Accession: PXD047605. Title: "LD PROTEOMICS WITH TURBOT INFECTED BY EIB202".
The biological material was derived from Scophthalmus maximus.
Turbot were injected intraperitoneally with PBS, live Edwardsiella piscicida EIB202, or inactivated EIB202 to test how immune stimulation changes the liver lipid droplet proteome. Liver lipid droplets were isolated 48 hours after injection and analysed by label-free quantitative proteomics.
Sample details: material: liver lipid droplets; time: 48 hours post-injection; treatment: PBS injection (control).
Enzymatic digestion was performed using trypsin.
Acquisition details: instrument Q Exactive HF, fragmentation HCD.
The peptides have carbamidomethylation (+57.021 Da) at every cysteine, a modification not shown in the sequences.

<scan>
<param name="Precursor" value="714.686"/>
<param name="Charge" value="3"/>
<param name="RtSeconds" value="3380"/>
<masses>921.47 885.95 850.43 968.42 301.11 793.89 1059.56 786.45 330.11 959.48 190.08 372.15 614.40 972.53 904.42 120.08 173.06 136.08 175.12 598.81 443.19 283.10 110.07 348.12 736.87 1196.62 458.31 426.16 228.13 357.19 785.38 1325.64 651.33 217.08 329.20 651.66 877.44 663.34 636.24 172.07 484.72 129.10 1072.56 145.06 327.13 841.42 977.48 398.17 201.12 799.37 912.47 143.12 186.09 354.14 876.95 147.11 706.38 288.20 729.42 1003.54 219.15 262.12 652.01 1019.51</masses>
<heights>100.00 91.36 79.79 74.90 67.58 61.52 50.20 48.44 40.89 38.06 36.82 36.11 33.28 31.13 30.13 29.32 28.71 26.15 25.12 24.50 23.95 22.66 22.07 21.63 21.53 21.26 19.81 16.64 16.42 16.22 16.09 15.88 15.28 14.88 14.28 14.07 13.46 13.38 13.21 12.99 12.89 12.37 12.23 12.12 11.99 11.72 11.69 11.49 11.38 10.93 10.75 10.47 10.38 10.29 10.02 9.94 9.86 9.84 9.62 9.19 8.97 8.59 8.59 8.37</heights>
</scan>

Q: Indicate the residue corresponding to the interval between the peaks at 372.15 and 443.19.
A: Peak-to-peak difference 71.04; matches alanine (A), residue mass 71.04.

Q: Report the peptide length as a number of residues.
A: Its length is 20 residues.

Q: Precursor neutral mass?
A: 2141.036 Da, from (m/z − 1.00728) × 3.

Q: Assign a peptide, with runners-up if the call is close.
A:
* DGQAAINFEHSWGDGVAVLR | 99%

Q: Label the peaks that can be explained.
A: imm H = 110.07 | imm F = 120.08 | a2+ = 145.06 | b2+ = 173.06 | y1+ = 175.12 | int(GQ) = 186.09 | int(IN) = 228.13 | int(NF) = 262.12 | b3-H2O+ = 283.10 | y2+ = 288.20 | b3+ = 301.11 | b4-H2O+ = 354.14 | b4+ = 372.15 | b5-NH3+ = 426.16 | b5+ = 443.19 | y4+ = 458.31 | y11++ = 598.81 | y6+ = 614.40 | y12++ = 663.34 | y7+ = 729.42 | y13++ = 736.87 | y14-NH3++ = 785.38 | y8+ = 786.45 | y14++ = 793.89 | b8-H2O+ = 799.37 | y15-H2O++ = 841.42 | y15++ = 850.43 | y16-H2O++ = 876.95 | y16-NH3++ = 877.44 | y16++ = 885.95 | y17-H2O++ = 912.47 | y17++ = 921.47 | y9+ = 972.53 | y10+ = 1059.56 | y11+ = 1196.62 | y12+ = 1325.64

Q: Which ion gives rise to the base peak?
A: You are looking at y17++ at m/z 921.47, which corresponds to the last 17 residues (AAINFEHSWGDGVAVLR), charge 2+.

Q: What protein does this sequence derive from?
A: Carnitine O-palmitoyltransferase 2, mitochondrial (F2P81_006041, A0A6A4TCB8), residues 469 to 488 (other genes whose proteins hold it: 1).

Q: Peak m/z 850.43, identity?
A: m/z 850.43 is assigned as y15++, that is, the last 15 residues (INFEHSWGDGVAVLR), charge 2+.

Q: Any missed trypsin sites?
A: It has none.